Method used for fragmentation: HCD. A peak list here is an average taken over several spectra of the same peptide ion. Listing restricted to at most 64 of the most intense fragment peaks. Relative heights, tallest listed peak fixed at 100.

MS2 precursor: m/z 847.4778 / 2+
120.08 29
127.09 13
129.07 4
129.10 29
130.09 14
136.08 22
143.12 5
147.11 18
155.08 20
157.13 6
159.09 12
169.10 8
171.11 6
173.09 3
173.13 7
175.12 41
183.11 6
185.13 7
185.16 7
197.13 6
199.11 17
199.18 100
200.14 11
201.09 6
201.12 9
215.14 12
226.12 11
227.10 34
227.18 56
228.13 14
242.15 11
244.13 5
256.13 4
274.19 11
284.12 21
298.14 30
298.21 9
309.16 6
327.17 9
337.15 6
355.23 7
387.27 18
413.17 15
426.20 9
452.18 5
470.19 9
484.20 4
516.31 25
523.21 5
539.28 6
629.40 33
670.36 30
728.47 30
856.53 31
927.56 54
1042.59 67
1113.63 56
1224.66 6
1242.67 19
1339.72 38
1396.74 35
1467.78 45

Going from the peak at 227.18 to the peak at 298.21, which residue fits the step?
The separation is 71.03, consistent with alanine (A) at residue mass 71.04.

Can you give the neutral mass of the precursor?
By the relation M = (m/z − 1.00728) × 2, M is 1692.941 Da.

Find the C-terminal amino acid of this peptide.
Arginine (R)

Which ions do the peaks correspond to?
199.18 = a2 | 1042.59 = y9 | 227.18 = b2 | 1113.63 = y10 | 927.56 = y8 | 1467.78 = y14 | 175.12 = y1 | 1339.72 = y12 | 1396.74 = y13 | 227.10 = int PE | 629.40 = y5 | 856.53 = y7 | 298.14 = int PEA | 728.47 = y6 | 670.36 = y12 2+ | 516.31 = y4 | 284.12 = int GPE | 155.08 = int GP | 1242.67 = y11 | 387.27 = y3 | 199.11 = int PE-CO | 413.17 = int PEAD | 228.13 = int QV | 127.09 = int GP-CO | 200.14 = int QV-CO | 242.15 = int IAG | 226.12 = int AGP | 274.19 = y2 | 298.21 = b3 | 185.13 = int IA | 355.23 = b4 | 157.13 = int IA-CO | 201.09 = int EA | 1224.66 = y11-H2O | 129.07 = int AG | 484.20 = int PEADA | 173.09 = int EA-CO

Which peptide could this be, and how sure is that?
LIAGPEADAQVIELVR
Confidence: very high